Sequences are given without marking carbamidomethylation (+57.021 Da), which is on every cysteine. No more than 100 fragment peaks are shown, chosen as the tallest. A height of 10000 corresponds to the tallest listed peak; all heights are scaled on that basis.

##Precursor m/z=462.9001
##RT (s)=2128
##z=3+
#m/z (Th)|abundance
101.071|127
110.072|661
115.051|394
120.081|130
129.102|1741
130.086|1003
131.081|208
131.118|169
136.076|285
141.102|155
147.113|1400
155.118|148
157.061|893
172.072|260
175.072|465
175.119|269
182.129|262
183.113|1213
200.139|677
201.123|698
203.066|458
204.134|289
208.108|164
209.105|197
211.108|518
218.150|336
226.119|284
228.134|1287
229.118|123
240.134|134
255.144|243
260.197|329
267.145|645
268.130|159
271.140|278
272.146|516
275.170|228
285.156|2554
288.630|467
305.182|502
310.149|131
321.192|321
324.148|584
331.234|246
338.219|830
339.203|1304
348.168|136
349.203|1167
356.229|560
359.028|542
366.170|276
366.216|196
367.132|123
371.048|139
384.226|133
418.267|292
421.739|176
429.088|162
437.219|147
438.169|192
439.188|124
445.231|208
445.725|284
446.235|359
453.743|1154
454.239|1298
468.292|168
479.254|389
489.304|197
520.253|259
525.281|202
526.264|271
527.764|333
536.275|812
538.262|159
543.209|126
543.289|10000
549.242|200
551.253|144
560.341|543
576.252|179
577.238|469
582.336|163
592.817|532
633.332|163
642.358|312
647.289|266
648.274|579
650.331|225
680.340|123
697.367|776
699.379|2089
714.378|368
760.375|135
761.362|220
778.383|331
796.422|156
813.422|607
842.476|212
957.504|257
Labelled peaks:
147.113	y1+
218.150	y2+
305.182	y3+
418.267	y4+
714.378	y7+
842.476	y8+
421.739	y8++
957.504	y9+
479.254	y9++
536.275	y10++
592.817	y11++
650.331	y12++
203.066	b2+
129.102	y1-H2O+
130.086	y1-NH3+
200.139	y2-H2O+
201.123	y2-NH3+
527.764	y10-NH3++
175.072	a2+
101.071	imm Q
Potential peptides:
1. SDLNDKD[Dehydrated]AQLSAK, 85%
PTMs: dehydration on D7 | Elemental formula: C57H95N17O23 | Bonds covered: 10 of 12 | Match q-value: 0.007 | Taxon: Segatella baroniae | Measured neutral mass: 1385.678 Da | Residues whose order the peaks leave open: D7-Q9

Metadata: The biological source of the sample is Segatella baroniae B14. Protein extraction, SDS-PAGE, in-gel tryptic digest, STAGE tips; nano-LC (C18, 110 min gradient) on Q Exactive HF-X, label-free quantification with MaxQuant. The sample: strain: B14; material: cells; medium: M2-B. The peptides come from proteins digested with trypsin. Method used for fragmentation: HCD.